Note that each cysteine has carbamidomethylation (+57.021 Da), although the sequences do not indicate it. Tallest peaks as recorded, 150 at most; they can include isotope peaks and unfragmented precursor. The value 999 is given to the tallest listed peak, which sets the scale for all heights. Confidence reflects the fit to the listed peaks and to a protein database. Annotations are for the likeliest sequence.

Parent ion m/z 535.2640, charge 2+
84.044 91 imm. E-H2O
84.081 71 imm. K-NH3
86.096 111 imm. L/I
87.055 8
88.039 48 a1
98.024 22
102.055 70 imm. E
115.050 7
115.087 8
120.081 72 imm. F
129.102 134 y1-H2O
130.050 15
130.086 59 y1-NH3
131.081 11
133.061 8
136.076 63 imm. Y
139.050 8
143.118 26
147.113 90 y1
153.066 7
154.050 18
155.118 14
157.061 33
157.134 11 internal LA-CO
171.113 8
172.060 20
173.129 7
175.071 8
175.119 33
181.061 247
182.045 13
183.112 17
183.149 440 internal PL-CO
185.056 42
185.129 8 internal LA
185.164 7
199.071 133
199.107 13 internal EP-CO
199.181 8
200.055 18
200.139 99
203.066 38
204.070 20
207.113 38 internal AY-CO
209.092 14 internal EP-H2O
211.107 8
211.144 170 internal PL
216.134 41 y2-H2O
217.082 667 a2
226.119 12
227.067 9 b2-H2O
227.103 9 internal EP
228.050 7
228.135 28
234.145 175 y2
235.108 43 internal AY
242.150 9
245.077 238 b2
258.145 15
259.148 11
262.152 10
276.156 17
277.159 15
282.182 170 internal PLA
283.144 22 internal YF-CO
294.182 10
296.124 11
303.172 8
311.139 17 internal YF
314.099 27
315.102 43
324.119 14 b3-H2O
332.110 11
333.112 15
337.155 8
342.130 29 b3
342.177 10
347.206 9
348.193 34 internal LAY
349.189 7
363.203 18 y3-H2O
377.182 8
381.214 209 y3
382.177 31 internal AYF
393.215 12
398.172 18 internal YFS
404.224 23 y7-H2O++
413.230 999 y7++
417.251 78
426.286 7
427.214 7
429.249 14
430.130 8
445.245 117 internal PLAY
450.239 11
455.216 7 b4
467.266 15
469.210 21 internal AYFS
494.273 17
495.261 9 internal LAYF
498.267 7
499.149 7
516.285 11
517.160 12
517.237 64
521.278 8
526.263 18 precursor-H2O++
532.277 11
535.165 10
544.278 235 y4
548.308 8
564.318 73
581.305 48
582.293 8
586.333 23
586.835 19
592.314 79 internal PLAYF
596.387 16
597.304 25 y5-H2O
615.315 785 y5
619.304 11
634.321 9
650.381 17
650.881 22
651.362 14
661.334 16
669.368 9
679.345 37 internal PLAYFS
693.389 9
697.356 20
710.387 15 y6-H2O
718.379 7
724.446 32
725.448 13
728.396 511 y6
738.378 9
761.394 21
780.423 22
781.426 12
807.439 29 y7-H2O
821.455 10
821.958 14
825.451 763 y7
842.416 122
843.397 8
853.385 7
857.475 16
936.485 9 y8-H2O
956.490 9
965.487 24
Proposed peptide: DEPLAYFSK
P(correct): 0.99
Mods: none
Chemical formula: C50H72N10O16
Monoisotopic mass: 1068.5128 Da
Mass error: +0.6 ppm
Share of listed intensity explained: 76%
Cleavages seen: 7 of 8
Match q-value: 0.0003
Protein: ABC transporter G member 7 (KIW84_065945, A0A9D5A819)
Protein positions: 394-402
Measured neutral mass: 1068.513 Da
Order not fixed by the main ion series: D1-E2
Probable second peptide in the scan: NLNFSFTAR [z=2] - 175.119 [y1], 228.135 [b2], 342.177 [b3], 347.206 [y3], 494.273 [y4], 581.305 [y5], 842.416 [y7]

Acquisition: Sampled organism(s): Lathyrus oleraceus. Experimental condition: material: chloroplast membrane fraction; extract: sucrose gradient membrane fraction, in-gel tryptic digest. Enzyme: trypsin. The data come from Orbitrap Eclipse.